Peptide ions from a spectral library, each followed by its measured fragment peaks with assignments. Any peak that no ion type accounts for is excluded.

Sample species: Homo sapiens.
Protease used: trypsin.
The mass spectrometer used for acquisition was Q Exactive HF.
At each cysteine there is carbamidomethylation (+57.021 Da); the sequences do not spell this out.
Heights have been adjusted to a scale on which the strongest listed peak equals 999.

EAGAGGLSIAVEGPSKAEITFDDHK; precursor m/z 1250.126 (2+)
110.072 190 immonium H
129.102 91 y1-H2O
266.162 193 y2-H2O
284.173 684 y2
399.196 201 y3
425.176 275 b6-H2O
443.185 104 b6
514.224 115 y4
528.279 156 a7
538.262 220 b7-H2O
556.273 205 b7
625.296 353 b8-H2O
643.305 183 b8
661.295 134 y5
738.379 148 b9-H2O
756.390 108 b9
762.344 314 y6
809.416 169 b10-H2O
827.427 138 b10
875.430 156 y7
926.492 84 b11
972.489 100 y18²⁺
972.996 150 y18²⁺ iso1
1004.470 130 y8
1057.534 85 y20²⁺
1075.507 234 y9
1150.099 91 y23²⁺
1186.584 190 y10-NH3
1241.129 442 prec-H2O²⁺
1241.625 999 prec-NH3²⁺
1387.689 241 y12
1426.701 104 y13-H2O
1427.665 113 y13-NH3
1444.713 704 y13
1555.736 173 y14-H2O
1573.756 457 y14
1672.836 275 y15
1743.876 454 y16
1856.937 92 y17
1857.941 119 y17 iso1
1943.975 131 y18
1944.980 186 y18 iso1
2216.079 108 b23
2217.079 173 b23 iso1
Confidence: 99%